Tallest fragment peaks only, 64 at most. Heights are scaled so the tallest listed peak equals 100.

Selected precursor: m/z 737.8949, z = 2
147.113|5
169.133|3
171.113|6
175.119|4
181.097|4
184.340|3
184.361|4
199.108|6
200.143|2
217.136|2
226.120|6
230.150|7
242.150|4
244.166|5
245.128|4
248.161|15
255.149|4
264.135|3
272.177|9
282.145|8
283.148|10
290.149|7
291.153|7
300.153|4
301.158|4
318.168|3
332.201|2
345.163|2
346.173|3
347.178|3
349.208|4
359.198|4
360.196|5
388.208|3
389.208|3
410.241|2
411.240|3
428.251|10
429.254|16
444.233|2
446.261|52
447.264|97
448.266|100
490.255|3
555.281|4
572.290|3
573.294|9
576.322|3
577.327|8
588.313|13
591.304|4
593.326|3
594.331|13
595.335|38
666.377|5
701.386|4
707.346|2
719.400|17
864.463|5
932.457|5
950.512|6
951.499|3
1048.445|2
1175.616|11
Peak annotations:
m/z 147.113: y1 +K
m/z 244.166: y2 +P
m/z 950.512: y8
m/z 1175.616: y10 +PQ
m/z 588.313: y10++
m/z 272.177: a2
Proposed peptide: WIPQNDLLGH[Carbamidomethyl]PK
Chance of being right: 0.10
Next best: WLPQNDLLGH[Carbamidomethyl]PK (prob. 0.10); WLPQNDILGH[Carbamidomethyl]PK (prob. 0.10)
Mass alone cannot separate the I and L versions.
Measured neutral mass: 1473.775 Da

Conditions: The sample material stems from Rattus norvegicus. Conditions of this sample: strain: Sprague-Dawley; material: liver; treatment: disulfiram; dose: 100 mg/kg body weight; medium: standard diet; time: 12 weeks. Proteolysis was carried out with trypsin. Instrument and fragmentation method: Q Exactive, HCD.